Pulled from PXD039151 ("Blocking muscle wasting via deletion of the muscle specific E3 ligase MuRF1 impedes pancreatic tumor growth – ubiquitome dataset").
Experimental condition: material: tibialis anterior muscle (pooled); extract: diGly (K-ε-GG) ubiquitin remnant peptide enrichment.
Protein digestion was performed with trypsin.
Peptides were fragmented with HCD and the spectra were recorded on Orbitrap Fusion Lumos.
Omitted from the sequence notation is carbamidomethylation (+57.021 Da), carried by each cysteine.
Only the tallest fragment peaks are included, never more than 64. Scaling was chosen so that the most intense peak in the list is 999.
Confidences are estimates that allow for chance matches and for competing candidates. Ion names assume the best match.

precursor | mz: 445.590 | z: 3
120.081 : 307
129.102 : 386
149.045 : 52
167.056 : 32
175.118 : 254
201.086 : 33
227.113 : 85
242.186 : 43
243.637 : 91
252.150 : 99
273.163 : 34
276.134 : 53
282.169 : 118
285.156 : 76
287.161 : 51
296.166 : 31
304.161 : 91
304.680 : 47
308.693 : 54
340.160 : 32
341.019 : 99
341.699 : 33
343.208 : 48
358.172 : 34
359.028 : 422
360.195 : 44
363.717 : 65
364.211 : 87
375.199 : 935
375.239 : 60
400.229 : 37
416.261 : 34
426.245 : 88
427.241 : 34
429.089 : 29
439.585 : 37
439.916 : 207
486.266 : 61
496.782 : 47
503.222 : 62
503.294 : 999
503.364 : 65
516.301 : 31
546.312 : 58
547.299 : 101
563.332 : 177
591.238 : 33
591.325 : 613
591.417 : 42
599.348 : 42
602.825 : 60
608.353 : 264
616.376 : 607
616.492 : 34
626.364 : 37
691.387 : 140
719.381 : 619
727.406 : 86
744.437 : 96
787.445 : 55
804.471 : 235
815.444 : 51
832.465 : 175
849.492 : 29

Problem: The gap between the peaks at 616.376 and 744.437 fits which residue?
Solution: The step is 128.061; glutamine (Q) has residue mass 128.059 and matches it.

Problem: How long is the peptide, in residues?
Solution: Number of residues: 11.

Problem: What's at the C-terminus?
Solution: R (arginine).

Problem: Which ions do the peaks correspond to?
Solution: y1 = 175.12, y2 = 304.16, y3 = 375.20, y4 = 503.29, y4 2+ = 252.15, y5 = 616.38, y5 2+ = 308.69, y6 = 744.44, y8 2+ = 496.78, y9 2+ = 546.31, b3 = 343.21, b5 = 591.33, b5 2+ = 296.17, b6 = 719.38, b6 2+ = 360.20, b7 = 832.47, b9 2+ = 516.30, y3-NH3 = 358.17, y4-NH3 = 486.27, y4-NH3 2+ = 243.64, y5-NH3 = 599.35, y6-NH3 = 727.41, y6-H2O 2+ = 363.72, y6-NH3 2+ = 364.21, b2-NH3 = 227.11, b4-H2O = 426.25, b5-H2O 2+ = 287.16, b7-NH3 = 815.44, a5 = 563.33, a6 = 691.39, a7 = 804.47, precursor-H2O 3+ = 439.59, precursor-NH3 3+ = 439.92, internal-AE = 201.09, internal-LK = 242.19, internal-FQ = 276.13, immonium F = 120.08

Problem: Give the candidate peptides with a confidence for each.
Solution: SRVTFQLKAER, 99%

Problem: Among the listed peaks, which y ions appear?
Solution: y1, y2, y3, y4, y5, y6, y8 and y9.

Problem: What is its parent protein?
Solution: Myosin-2 (Myh2, G3UW82), residues 274 to 284 (other genes whose proteins hold it: 4).

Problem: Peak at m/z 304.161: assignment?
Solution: The m/z 304.161 peak is y2, meaning the last 2 residues (ER), charge 1+.